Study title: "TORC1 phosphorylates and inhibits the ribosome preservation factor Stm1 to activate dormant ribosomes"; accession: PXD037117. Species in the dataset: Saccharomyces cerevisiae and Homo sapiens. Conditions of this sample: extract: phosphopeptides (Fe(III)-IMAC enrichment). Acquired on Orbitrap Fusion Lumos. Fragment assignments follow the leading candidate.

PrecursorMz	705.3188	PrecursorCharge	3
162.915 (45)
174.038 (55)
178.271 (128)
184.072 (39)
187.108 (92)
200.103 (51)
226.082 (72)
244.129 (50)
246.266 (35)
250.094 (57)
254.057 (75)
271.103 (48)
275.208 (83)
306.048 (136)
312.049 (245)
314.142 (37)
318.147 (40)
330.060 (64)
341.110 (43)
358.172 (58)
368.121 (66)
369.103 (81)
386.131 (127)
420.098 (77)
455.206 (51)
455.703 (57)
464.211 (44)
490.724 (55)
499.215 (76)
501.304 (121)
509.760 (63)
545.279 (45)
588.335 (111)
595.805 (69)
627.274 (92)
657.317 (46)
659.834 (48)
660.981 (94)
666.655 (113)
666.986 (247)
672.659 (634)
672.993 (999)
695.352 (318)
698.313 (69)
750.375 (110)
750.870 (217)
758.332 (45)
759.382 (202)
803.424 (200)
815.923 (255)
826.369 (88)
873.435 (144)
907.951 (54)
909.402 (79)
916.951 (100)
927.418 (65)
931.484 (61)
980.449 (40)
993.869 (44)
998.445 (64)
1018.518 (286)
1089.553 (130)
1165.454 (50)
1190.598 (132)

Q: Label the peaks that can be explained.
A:
y2 275.208
y4 501.304
y5 588.335
y7 803.424
y8 931.484
y9 1018.518
y9^2 509.760
y10 1089.553
y10^2 545.279
y11 1190.598
y11^2 595.805
y12^2 659.834
y13^2 695.352
y14^2 759.382
y15^2 815.923
y16^2 873.435
y17^2 916.951
y14-H2O^2 750.375
y14-NH3^2 750.870
y17-H2O^2 907.951
b2-H3PO4 184.072
b3-H3PO4 271.103
b4-H3PO4 386.131
b5-H3PO4 499.215
b6-H3PO4 627.274
b7-H3PO4 698.313
b8-H3PO4 826.369
b9-H3PO4 927.418
b10-H3PO4 998.445
b11-H2O 1165.454
a2 254.057
precursor-H3PO4^3 672.659
QA internal 200.103
precursor-H3PO4^3 isotope 672.993

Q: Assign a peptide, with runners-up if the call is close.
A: S(ph)NSDLQAQTASQSQSPEKK
Estimated confidence: 85%
Competing matches: SNS(ph)DLQAQTASQSQSPEKK [15%]

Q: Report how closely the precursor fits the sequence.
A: We calculate m/z 705.3181, so the error is +1.0 ppm.

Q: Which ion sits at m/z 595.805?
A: At m/z 595.805: y11^2, corresponding to the last 11 residues (TASQSQSPEKK), charge 2+.

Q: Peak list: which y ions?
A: y2, y4, y5, y7, y8, y9, y10, y11, y12, y13, y14, y15, y16 and y17.